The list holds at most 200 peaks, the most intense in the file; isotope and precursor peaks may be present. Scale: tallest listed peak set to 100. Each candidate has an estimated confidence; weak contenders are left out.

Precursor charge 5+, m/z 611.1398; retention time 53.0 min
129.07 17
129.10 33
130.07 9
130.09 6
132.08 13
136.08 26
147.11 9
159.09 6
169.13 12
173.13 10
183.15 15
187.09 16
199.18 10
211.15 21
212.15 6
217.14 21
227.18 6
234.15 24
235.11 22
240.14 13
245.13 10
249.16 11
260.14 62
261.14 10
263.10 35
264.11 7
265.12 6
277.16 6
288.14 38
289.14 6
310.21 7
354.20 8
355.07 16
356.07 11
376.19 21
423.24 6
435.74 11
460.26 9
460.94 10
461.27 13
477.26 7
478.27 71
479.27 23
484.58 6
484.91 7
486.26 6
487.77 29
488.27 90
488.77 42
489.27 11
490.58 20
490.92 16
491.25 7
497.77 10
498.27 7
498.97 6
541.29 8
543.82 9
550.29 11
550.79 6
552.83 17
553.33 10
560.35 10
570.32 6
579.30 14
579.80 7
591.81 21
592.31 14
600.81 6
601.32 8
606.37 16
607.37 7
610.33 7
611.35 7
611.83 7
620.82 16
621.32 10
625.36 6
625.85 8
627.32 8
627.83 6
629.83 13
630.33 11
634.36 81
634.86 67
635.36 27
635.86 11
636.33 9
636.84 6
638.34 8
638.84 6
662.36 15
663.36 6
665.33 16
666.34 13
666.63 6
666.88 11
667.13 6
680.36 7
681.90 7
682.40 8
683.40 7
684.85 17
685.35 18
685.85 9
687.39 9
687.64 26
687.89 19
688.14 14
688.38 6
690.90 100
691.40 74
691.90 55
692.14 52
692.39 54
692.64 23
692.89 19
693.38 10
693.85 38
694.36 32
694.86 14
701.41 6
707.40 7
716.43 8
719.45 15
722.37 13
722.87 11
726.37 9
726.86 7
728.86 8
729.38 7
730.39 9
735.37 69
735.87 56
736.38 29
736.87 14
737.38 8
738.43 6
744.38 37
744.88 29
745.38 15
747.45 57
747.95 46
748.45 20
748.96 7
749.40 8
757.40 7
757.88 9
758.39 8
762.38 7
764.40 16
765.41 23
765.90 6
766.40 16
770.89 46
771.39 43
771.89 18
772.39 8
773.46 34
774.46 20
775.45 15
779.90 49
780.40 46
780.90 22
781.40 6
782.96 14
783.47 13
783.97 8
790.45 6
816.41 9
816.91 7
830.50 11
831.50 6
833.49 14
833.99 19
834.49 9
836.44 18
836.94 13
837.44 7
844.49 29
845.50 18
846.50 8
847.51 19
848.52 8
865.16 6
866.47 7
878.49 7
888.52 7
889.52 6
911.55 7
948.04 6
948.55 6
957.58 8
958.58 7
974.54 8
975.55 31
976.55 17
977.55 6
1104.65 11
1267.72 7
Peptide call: TWTALRHQYTQTAILYEKQLKPFSK 99%
Monoisotopic mass: 3050.6342 Da | Precursor mass error: +9.3 ppm | Backbone bonds with an ion: 17 of 24 | Protein match: Breast cancer anti-estrogen resistance protein 3 (BCAR3, O75815) | Taxon: Homo sapiens | Observed mass: 3050.663 Da | Order not shown by the fragments: T1-W2, T3-H7, E17-K18, P22-F23
Labelled peaks: y1-H2O 129.10 | y1-NH3 130.09 | imm(Y) 136.08 | y1 147.11 | imm(W) 159.09 | internal IL-CO 199.18 | internal IL 227.18 | y2 234.15 | internal FS 235.11 | internal PF 245.13 | internal LY-CO 249.16 | a2 260.14 | a2 isotope 261.14 | internal YT 265.12 | internal LY 277.16 | b2 288.14 | b2 isotope 289.14 | y10+++ 423.24 | y4-H2O 460.26 | y11+++ 460.94 | y11+++ isotope 461.27 | y4 478.27 | y4 isotope 479.27 | b8++ 497.77 | b8++ isotope 498.27 | y9-H2O++ 543.82 | y9++ 552.83 | y9++ isotope 553.33 | b9++ 579.30 | y5 606.37 | y5 isotope 607.37 | b10-H2O++ 620.82 | b10-H2O++ isotope 621.32 | y10-H2O++ 625.36 | y10-NH3++ 625.85 | b10++ 629.83 | b10++ isotope 630.33 | y10++ 634.36 | y10++ isotope 634.86 | y10++ 2nd isotope 635.36 | y10++ 3rd isotope 635.86 | y11-H2O++ 681.90 | y11-H2O++ isotope 682.40 | b11-H2O++ 684.85 | b11-H2O++ isotope 685.35 | b11-H2O++ 2nd isotope 685.85 | y11++ 690.90 | y11++ isotope 691.40 | b11++ 693.85 | b11++ isotope 694.36 | b11++ 2nd isotope 694.86 | y6 719.45 | b12-H2O++ 735.37 | b12-H2O++ isotope 735.87 | b12-H2O++ 2nd isotope 736.38 | b12-H2O++ 3rd isotope 736.87 | y12-H2O++ 738.43 | b12++ 744.38 | b12++ isotope 744.88 | b12++ 2nd isotope 745.38 | y12++ 747.45 | y12++ isotope 747.95 | y12++ 2nd isotope 748.45 | y12++ 3rd isotope 748.96 | b13-H2O++ 770.89 | b13-H2O++ isotope 771.39 | b13-H2O++ 2nd isotope 771.89 | b13-H2O++ 3rd isotope 772.39 | b13++ 779.90 | b13++ isotope 780.40 | b13++ 2nd isotope 780.90 | b13++ 3rd isotope 781.40 | y13++ 782.96 | y13++ isotope 783.47 | y13++ 2nd isotope 783.97 | y14++ 833.49 | y14++ isotope 833.99 | y14++ 2nd isotope 834.49 | b14++ 836.44 | b14++ isotope 836.94 | b14++ 2nd isotope 837.44 | y7 847.51 | y7 isotope 848.52 | b7 866.47 | y16++ 948.04 | y16++ isotope 948.55 | y9 1104.65 | y10 1267.72

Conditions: The sample is from Homo sapiens. Proteins were digested with trypsin. Ions fragmented via HCD.